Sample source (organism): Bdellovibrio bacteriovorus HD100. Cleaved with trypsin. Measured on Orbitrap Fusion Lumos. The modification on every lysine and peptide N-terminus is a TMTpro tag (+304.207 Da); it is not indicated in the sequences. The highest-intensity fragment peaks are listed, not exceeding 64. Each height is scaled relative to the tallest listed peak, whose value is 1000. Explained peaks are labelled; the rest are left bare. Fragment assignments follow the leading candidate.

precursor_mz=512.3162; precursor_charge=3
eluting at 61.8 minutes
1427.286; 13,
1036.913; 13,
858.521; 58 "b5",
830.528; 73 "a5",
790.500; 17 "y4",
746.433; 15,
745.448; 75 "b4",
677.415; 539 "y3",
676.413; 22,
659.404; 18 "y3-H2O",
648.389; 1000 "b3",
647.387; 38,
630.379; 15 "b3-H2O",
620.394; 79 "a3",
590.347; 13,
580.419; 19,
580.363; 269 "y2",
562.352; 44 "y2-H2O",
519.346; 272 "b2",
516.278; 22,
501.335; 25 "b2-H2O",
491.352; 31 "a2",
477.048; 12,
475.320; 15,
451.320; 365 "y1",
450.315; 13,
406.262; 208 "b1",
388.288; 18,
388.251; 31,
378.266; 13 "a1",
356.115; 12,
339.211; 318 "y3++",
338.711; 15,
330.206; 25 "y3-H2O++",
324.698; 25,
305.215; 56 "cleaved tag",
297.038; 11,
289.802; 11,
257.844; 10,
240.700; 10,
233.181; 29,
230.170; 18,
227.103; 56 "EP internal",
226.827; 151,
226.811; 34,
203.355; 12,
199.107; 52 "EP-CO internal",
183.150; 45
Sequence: TIEPLPEK (99%)
Mods: only the fixed ones
Chemical formula: C58[13C]14H121N11[15N]4O20
Theoretical neutral mass: 1533.9263 Da
Mass error: +0.3 ppm
Intensity explained: 85%
Bonds covered: 7 of 7
Taxon: Bdellovibrio bacteriovorus
Observed mass: 1533.927 Da
Residues the ladder does not order: none